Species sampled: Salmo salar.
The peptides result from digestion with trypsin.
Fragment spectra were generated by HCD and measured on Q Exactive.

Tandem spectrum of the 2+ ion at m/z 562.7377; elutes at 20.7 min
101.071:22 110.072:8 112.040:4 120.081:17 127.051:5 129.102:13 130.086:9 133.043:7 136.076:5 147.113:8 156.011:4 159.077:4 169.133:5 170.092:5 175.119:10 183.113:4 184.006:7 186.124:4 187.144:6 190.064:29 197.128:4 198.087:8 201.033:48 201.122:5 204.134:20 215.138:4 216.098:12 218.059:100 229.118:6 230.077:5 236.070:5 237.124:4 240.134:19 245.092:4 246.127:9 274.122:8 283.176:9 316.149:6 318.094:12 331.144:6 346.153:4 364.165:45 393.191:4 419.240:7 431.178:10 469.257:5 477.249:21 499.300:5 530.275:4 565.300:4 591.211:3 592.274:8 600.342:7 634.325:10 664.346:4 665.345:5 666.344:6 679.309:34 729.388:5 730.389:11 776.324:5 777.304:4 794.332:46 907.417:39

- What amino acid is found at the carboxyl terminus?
  That is lysine (K).

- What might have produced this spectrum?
  GC(+57.02)LDSDLC(+57.02)GK [99%]

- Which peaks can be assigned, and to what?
  129.10 [y1-H2O], 130.09 [y1-NH3], 133.04 [imm(C(cam))], 147.11 [y1], 186.12 [y2-H2O], 190.06 [a2], 201.12 [internal LD-CO], 204.13 [y2], 218.06 [b2], 229.12 [internal LD], 246.13 [internal C(+57.02)L-CO], 274.12 [internal C(+57.02)L], 316.15 [internal LDS], 318.09 [internal DSD], 331.14 [b3], 346.15 [y3-H2O], 364.17 [y3], 431.18 [internal LDSD], 477.25 [y4], 592.27 [y5], 679.31 [y6], 776.32 [y7-H2O], 777.30 [y7-NH3], 794.33 [y7], 907.42 [y8]

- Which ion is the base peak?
  You are looking at b2 at m/z 218.059, which corresponds to the first 2 residues (GC), charge 1+.